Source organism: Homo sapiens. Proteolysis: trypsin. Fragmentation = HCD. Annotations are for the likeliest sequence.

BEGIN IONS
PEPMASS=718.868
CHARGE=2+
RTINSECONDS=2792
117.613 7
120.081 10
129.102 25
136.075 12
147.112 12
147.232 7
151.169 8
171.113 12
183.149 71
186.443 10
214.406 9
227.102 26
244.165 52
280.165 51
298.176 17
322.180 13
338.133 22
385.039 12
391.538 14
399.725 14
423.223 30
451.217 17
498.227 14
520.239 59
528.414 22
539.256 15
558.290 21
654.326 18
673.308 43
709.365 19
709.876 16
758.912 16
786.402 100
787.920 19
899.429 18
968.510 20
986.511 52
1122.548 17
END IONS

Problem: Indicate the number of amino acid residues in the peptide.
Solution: Its length is 13 residues.

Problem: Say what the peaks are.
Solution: y1 +K = 147.112, y2 +P = 244.165, y5 +QGE = 558.290, y6 +D = 673.308, y7 +I = 786.402, y9 +SI = 986.511, b3 +[Gln->pyro-Glu]-QEP = 338.133, b4 +I = 451.217, y1-H2O = 129.102, y9-H2O = 968.510, b5-H2O = 520.239, a4 = 423.223, internal EP = 227.102, internal PIS-H2O = 280.165, internal PIS = 298.176

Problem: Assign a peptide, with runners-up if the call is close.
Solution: [Gln->pyro-Glu]-QEPISIIDQGEPK
How sure: 99%
Also possible: none found

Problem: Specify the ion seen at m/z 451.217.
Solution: m/z: 451.217 | Ion: b4 | Description: the first 4 residues (QEPI), charge 1+

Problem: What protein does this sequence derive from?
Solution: BCL-6 corepressor-like protein 1 (BCORL1, Q5H9F3), residues 748 to 760.

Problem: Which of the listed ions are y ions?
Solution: y1, y2, y5, y6, y7 and y9.